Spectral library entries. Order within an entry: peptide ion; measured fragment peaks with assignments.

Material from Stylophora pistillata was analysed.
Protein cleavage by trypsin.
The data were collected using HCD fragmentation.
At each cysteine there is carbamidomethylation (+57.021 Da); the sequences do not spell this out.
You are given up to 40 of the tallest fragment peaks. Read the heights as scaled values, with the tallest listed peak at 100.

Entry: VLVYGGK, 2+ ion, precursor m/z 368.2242
120.0809|33
127.2028|9
129.1024|25 y1-18
130.0861|14 y1-17
136.0758|74 imm. Y
141.0659|4
147.1132|29 y1
161.0915|4
172.0716|6
175.1196|18
183.1493|9
185.1650|100 a2
199.7197|4
204.1337|17 y2
213.1601|44 b2
215.1394|19
235.1445|5
243.1336|4
261.1254|4
261.1559|52 y3
262.1404|15
283.1435|13
303.3757|5
322.1888|16
424.2196|60 y4
425.2050|16
435.2755|27
436.2731|11
484.3207|4
493.2774|20
506.3087|15
523.2878|94 y5
525.2651|4
548.3209|9
563.3328|18
572.2687|14
620.3530|21
622.3220|10
635.3600|5
636.3694|42 y6
Probability correct: 0.99

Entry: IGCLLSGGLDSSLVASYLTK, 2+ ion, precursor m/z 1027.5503
120.0807|12
127.1830|10
129.1020|14 y1-18
133.0427|14 imm. C(cam)
136.0756|17 imm. Y
147.1126|12 y1
200.1392|6
228.1341|18 int. GGL
240.1341|22
248.1600|7 y2
303.1457|6 a3
303.4029|87
331.1424|80 b3
344.1802|12
346.1386|6
353.2174|28
399.2067|16
416.2306|20 a4
444.2263|40 b4
476.2509|14
512.2875|6
524.3054|16 y4
529.3142|16
571.3573|6
611.3364|19 y5
682.3787|41 y6
706.3568|6
781.4401|12 y7
789.3915|12
1014.5897|7
1068.5955|28 y10
1183.6233|26 y11
1296.6991|6 y12
1353.7223|24 y13
1410.7390|53 y14
1497.7767|100 y15
1577.7922|21
1578.7646|6
1610.8661|37 y16
1611.8372|6
Probability correct: 0.99